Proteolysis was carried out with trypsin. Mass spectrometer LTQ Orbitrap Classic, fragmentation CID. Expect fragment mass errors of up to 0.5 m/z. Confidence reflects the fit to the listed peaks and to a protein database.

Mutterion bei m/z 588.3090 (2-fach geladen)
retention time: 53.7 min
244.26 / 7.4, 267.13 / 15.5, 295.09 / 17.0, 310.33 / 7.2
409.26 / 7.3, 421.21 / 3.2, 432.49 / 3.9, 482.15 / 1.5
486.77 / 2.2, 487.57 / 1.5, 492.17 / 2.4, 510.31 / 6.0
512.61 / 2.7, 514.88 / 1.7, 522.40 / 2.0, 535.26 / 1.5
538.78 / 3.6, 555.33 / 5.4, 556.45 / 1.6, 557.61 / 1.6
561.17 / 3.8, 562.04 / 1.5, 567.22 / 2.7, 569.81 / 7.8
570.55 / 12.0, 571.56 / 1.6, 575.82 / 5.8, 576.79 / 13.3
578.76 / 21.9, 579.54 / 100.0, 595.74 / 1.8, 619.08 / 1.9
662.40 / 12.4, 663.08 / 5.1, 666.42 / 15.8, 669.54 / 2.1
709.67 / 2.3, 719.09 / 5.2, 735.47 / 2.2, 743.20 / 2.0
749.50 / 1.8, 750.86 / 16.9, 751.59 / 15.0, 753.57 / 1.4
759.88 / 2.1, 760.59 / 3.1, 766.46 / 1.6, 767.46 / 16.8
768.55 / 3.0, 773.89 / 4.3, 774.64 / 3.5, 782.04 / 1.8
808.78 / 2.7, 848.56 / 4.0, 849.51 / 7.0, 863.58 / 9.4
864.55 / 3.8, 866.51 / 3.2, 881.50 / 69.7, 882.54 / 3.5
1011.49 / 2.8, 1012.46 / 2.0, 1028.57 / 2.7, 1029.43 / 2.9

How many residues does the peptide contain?
Its length is 10 residues.

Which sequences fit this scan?
FFNTSGLVYK (0.99)

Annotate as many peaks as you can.
y2 = 310.33, y4 = 522.40, y6 = 666.42, y8 = 881.50, y9 = 1028.57, b2 = 295.09, b4 = 510.31, b8 = 866.51, b9 = 1029.43, y8-H2O = 863.58, b4-H2O = 492.17, b8-H2O = 848.56, b8-NH3 = 849.51, a2 = 267.13, y7 or b7 = 767.46, y8 isotope = 882.54

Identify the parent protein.
Putative ArsC family related protein (spxA, A0A174NET9), residues 57 to 66 (not unique: other genes encoding it, 2).

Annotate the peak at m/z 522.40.
The peak at m/z 522.40 belongs to y4, i.e. the last 4 residues (LVYK), charge 1+.

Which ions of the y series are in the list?
y2, y4, y6, y8 and y9.